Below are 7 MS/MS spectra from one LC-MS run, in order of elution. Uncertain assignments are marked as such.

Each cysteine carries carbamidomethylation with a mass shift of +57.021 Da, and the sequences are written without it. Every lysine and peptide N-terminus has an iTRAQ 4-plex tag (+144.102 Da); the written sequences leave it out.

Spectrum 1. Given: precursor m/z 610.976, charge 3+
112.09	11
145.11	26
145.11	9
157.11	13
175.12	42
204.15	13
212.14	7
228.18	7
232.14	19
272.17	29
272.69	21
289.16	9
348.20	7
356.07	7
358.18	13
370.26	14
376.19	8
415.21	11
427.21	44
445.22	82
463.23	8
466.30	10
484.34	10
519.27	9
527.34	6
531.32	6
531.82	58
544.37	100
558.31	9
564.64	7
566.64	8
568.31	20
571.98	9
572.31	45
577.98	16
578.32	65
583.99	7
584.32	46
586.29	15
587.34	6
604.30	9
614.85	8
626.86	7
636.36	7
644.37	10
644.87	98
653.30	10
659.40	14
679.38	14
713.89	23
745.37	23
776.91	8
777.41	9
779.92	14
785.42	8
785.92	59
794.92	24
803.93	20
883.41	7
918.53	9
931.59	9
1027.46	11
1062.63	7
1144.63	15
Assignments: 175.12 y1 +R; 272.17 y2 +P; 544.37 y3 +K; 272.69 y3^2+; 659.40 y4 +D; 931.59 y5 +K; 466.30 y5^2+; 1062.63 y6 +M; 531.82 y6^2+; 644.87 y8^2+ +PE; 232.14 b1 +S; 289.16 b2 +G; 376.19 b3 +S; 157.11 y1-H2O; 527.34 y3-NH3; 587.34 y7-H2O^2+; 636.36 y8-NH3^2+; 679.38 y9-H3PO4^2+; 358.18 b3-H2O; 445.22 b4-H3PO4; 779.92 b11-H3PO4^2+; 204.15 a1; 348.20 a3; 578.32 precursor-H3PO4^3+; 370.26 int. KP; 519.27 int. MKD; 745.37 int. PEMKD; 112.09 imm(R-NH3); 145.11 cleaved tag
Peptide matches:
* SGSS[Phospho]PEMKDKPR	99%

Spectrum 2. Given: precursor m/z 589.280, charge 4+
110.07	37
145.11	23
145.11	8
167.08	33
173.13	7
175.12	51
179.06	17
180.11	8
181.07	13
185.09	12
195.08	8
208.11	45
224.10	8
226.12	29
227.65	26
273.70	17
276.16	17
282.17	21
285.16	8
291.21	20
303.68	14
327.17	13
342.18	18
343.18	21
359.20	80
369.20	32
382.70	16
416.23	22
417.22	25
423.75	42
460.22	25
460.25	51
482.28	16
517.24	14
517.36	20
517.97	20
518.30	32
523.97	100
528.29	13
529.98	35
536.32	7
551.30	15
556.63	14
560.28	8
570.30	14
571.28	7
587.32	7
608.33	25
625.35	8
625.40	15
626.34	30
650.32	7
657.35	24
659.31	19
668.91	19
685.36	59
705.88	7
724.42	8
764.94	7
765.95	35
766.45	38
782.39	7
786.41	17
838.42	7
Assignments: 175.12 y1 +R; 359.20 y3 +PS; 180.11 y3^2+; 460.25 y4 +T; 685.36 y6 +PQ; 343.18 y6^2+; 786.41 y7 +T; 587.32 y9^2+ +KD; 282.17 b1 +H; 369.20 b2 +S; 482.28 b3 +L; 285.16 b4^2+ +S; 626.34 b5 +G; 342.18 y3-NH3; 570.30 y5-H2O; 571.28 y5-NH3; 551.30 b4-H2O; 276.16 b4-H2O^2+; 608.33 b5-H2O; 782.39 b7-H3PO4; 327.17 int. TPQ; 110.07 imm(H); 145.11 cleaved tag
Peptide matches:
* HSLSGSS[Phospho]PGM[Oxidation]KDTPQTPSR	75%
* HSLSGS[Phospho]SPGM[Oxidation]KDTPQTPSR	20%
The doubt is over which residue is modified.

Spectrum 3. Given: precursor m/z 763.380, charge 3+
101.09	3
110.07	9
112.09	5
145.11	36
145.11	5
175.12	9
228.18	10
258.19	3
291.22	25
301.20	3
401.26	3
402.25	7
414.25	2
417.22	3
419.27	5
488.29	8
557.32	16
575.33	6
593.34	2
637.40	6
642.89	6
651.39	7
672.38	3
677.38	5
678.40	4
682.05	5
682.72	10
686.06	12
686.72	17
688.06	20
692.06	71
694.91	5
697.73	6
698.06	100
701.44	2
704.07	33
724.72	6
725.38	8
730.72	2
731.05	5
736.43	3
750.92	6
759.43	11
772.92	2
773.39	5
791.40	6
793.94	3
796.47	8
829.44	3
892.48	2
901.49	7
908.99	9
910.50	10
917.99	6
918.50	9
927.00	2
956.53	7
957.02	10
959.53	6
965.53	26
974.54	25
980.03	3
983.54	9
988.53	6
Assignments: 291.22 y1 +K; 419.27 y2 +Q; 258.19 b1 +L; 701.44 b5; 401.26 y2-H2O; 402.25 y2-NH3; 488.29 y3-H3PO4; 575.33 y4-H3PO4; 791.40 y6-H3PO4; 414.25 b3-H2O; 651.39 b10-H3PO4^2+; 694.91 b11-H3PO4^2+; 759.43 b12-H3PO4^2+; 730.72 precursor-H3PO4^3+; 112.09 imm(R-NH3); 145.11 cleaved tag; 731.05 precursor-H3PO4^3+ 13C
Peptide matches:
* LSSLRAS[Phospho]TSKSESS[Phospho]QK	25%
* LSSLRASTS[Phospho]KSESS[Phospho]QK	15%
* LSSLRAST[Phospho]SKSESS[Phospho]QK	15%
* LSS[Phospho]LRASTSKSESS[Phospho]QK	10%
The doubt is over which residue is modified.

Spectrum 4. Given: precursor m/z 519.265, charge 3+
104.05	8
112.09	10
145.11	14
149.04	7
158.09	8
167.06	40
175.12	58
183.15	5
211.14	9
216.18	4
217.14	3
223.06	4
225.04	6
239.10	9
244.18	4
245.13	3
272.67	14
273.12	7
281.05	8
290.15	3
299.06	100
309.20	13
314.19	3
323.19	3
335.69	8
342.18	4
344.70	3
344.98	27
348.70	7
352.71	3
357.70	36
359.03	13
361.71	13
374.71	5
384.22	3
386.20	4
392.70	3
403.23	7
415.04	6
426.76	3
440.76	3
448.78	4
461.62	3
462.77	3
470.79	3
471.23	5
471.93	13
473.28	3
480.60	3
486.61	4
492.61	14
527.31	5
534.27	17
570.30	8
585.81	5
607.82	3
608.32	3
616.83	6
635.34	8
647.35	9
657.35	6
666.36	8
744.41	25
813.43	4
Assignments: 175.12 y1 +R; 290.15 y2 +D; 403.23 y3 +L; 534.27 y4 +M; 647.35 y5 +L; 744.41 y6 +P; 244.18 b1 +V; 272.67 b4^2+ +SGR; 323.19 b5^2+ +T; 158.09 y1-NH3; 273.12 y2-NH3; 386.20 y3-NH3; 813.43 y7-H3PO4; 607.82 y11-H3PO4^2+; 527.31 b4-NH3; 314.19 b5-H2O^2+; 357.70 b6-H3PO4^2+; 462.77 b8-H3PO4^2+; 216.18 a1; 486.61 precursor-H3PO4^3+; 342.18 int. PLM; 570.30 int. PLMLD; 104.05 imm(M); 112.09 imm(R-NH3); 145.11 cleaved tag; 608.32 y11-H3PO4^2+ 13C
Peptide matches:
* VSGRTS[Phospho]PLMLDR	85%
* VSGRT[Phospho]SPLMLDR	10%
The doubt is over which residue is modified.

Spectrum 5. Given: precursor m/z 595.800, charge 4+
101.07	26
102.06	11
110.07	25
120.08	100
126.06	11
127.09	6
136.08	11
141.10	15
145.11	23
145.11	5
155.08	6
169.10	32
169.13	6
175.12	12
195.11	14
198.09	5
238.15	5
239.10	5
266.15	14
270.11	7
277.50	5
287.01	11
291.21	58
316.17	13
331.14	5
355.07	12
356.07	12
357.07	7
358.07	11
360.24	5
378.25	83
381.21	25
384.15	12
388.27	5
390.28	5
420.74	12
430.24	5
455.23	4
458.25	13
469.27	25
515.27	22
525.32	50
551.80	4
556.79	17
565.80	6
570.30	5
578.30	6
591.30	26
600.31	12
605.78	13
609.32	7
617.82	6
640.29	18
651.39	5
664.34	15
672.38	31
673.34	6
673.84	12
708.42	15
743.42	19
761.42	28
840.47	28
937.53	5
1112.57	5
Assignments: 291.21 y1 +K; 378.25 y2 +S; 525.32 y3 +F; 672.38 y4 +F; 743.42 y5 +A; 840.47 y6 +P; 420.74 y6^2+; 937.53 y7 +P; 469.27 y7^2+; 360.24 y2-H2O; 761.42 b5-H3PO4; 381.21 b5-H3PO4^2+; 458.25 b7-H3PO4^2+; 515.27 b8-H3PO4^2+; 565.80 b9-H3PO4^2+; 605.78 b9-H2O^2+; 673.34 b11-H3PO4^2+; 127.09 int. PG-CO; 141.10 int. PA-CO; 155.08 int. PG; 169.10 int. PA; 195.11 int. PP; 266.15 int. PPA; 316.17 int. PAF; 101.07 imm(Q); 120.08 imm(F)
Peptide matches:
* MGSKS[Phospho]PGNTSQPPAFFSK	90%
* MGS[Phospho]KSPGNTSQPPAFFSK	10%
The doubt is over which residue is modified.

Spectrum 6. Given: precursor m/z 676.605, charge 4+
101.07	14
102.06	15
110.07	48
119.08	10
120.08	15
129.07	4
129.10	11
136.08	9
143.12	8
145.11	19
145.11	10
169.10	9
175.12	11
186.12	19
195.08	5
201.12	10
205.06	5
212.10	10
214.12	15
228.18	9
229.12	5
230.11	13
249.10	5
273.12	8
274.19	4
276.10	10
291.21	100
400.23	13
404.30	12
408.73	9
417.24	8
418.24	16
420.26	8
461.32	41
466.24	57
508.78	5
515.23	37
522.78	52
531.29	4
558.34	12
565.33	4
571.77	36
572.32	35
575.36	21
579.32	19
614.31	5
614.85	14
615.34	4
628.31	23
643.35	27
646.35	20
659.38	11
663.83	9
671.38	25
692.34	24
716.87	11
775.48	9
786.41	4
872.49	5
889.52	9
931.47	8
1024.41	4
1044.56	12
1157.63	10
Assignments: 291.21 y1 +K; 404.30 y2 +I; 461.32 y3 +G; 575.36 y4 +N; 775.48 y6 +VT; 889.52 y7 +N; 515.23 b6^2+; 571.77 b7^2+ +L; 628.31 b8^2+ +L; 663.83 b9^2+ +A; 692.34 b10^2+ +G; 274.19 y1-NH3; 558.34 y4-NH3; 659.38 y5-NH3; 872.49 y7-NH3; 408.73 b5-H3PO4^2+; 931.47 b6-H3PO4; 466.24 b6-H3PO4^2+; 1044.56 b7-H3PO4; 522.78 b7-H3PO4^2+; 1157.63 b8-H3PO4; 579.32 b8-H3PO4^2+; 614.85 b9-H3PO4^2+; 643.35 b10-H3PO4^2+; 716.87 b11-H3PO4^2+; 101.07 int. AG-CO; 129.07 int. AG; 186.12 int. VN-CO; 201.12 int. VT; 205.06 int. GM[Oxidation]; 214.12 int. VN; 229.12 int. DL; 273.12 int. TNG; 276.10 int. AGM[Oxidation]; 145.11 cleaved tag
Peptide matches:
* T[Phospho]KSNDDLLAGM[Oxidation]AGGVNVTNGIK	45%
* TKS[Phospho]NDDLLAGM[Oxidation]AGGVNVTNGIK	40%
The doubt is over which residue is modified.

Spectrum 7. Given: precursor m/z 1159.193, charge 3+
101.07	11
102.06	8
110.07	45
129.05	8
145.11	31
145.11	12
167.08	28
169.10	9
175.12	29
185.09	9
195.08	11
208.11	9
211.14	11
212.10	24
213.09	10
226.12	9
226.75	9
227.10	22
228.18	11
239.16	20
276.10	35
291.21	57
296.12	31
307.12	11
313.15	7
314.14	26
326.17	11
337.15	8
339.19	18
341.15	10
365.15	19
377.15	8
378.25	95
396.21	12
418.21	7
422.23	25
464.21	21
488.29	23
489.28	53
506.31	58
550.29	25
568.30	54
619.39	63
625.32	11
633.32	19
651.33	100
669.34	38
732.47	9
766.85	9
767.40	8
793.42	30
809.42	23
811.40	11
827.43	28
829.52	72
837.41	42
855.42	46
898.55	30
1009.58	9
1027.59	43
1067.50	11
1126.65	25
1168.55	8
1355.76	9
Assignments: 291.21 y1 +K; 378.25 y2 +S; 506.31 y3 +Q; 619.39 y4 +L; 732.47 y5 +L; 829.52 y6 +P; 339.19 b2 +GH; 568.30 b4 +TQ; 669.34 b5 +T; 855.42 b6 +W; 1067.50 b8 +PD; 1168.55 b9 +T; 488.29 y3-H2O; 489.28 y3-NH3; 898.55 y7-H3PO4; 1027.59 y8-H3PO4; 1126.65 y9-H3PO4; 1355.76 y11-H3PO4; 422.23 b3-H2O; 550.29 b4-H2O; 651.33 b5-H2O; 326.17 b5-H2O^2+; 837.41 b6-H2O; 827.43 a6; 185.09 int. PD-CO; 211.14 int. PL; 213.09 int. PD; 227.10 int. PE; 276.10 int. M[Oxidation]Q; 296.12 int. PDT-H2O; 314.14 int. PDT; 377.15 int. M[Oxidation]QT; 101.07 imm(Q); 102.06 imm(E); 110.07 imm(H); 145.11 cleaved tag
Peptide matches:
* GHTQTWPDTSS[Phospho]PEVM[Oxidation]QTQVES[Phospho]PLLQSK	75%
* GHTQTWPDTS[Phospho]SPEVM[Oxidation]QTQVES[Phospho]PLLQSK	20%
The doubt is over which residue is modified.

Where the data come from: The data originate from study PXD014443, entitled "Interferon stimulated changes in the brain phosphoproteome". The sample derives from Mus musculus. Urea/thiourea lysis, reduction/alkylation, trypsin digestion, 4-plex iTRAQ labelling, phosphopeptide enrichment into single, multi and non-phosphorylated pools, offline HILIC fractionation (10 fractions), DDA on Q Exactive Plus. Conditions of this sample: material: primary astrocytes; extract: singly phosphorylated peptides; fraction: 2. Digested with trypsin.